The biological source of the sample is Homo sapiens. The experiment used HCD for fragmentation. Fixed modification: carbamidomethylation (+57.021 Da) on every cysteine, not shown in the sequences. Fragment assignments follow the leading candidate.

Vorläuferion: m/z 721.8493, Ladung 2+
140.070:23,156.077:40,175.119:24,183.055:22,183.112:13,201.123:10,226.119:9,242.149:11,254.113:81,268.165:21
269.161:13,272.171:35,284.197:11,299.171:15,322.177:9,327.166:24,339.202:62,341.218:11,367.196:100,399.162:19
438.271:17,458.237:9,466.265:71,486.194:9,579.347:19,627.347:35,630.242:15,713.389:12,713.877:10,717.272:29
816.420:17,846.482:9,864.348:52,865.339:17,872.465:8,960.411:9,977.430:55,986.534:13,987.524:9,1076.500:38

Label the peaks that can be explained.
399.162  y3
486.194  y4
630.242  y6
717.272  y7
864.348  y8
977.430  y9
1076.500  y10
140.070  b1
254.113  b2
367.196  b3
466.265  b4
579.347  b5
960.411  y9-NH3
226.119  a2
339.202  a3
438.271  a4

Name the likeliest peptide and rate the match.
* [Acetyl]-PNIVLFSGSSHQD | 0.99

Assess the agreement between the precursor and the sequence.
The error is +0.2 ppm, given a calculated m/z of 721.8492.